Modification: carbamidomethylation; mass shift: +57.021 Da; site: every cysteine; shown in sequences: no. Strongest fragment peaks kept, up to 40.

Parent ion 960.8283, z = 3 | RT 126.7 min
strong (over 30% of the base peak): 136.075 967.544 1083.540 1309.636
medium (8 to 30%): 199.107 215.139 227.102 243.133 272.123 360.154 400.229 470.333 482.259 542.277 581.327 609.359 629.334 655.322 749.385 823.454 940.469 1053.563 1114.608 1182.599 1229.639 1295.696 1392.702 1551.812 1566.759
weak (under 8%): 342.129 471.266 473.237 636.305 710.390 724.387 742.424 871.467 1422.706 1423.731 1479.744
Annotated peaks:
mz,ion
400.229,y3+
471.266,y4+
629.334,y6+
742.424,y7+
871.467,y8+
1083.540,y10+
542.277,y10++
1309.636,y12+
655.322,y12++
1422.706,y13+
243.133,b2+
609.359,b6+
724.387,b7+
823.454,b8+
1182.599,b11+
1295.696,b12+
215.139,a2+
199.107,EP-CO internal
227.102,EP internal
342.129,EPD internal
360.154,PFD internal
473.237,PFDI internal
482.259,PVAVD internal
581.327,PVAVDV internal
636.305,PFDIY internal
749.385,PFDIYL internal
136.075,imm Y
ID: IEPVAVDVPFDIYLPEPDEISAAPQR (0.99)
Mass error: +1.3 ppm
Share of listed intensity explained: 74%
Cleavages seen: 14 of 25
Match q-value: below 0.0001
Precursor neutral mass: 2879.463 Da
Probable co-eluting peptide: ELLSSYDFPGDDIPIIK (2+), giving y4+ 470.333, y9+ 967.544, y10+ 1114.608, y11+ 1229.639, y12+ 1392.702, y14+ 1566.759

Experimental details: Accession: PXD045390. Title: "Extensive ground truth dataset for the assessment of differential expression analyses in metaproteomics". Proteins were digested with trypsin. Instrument: Orbitrap Exploris 480 (fragmentation by HCD).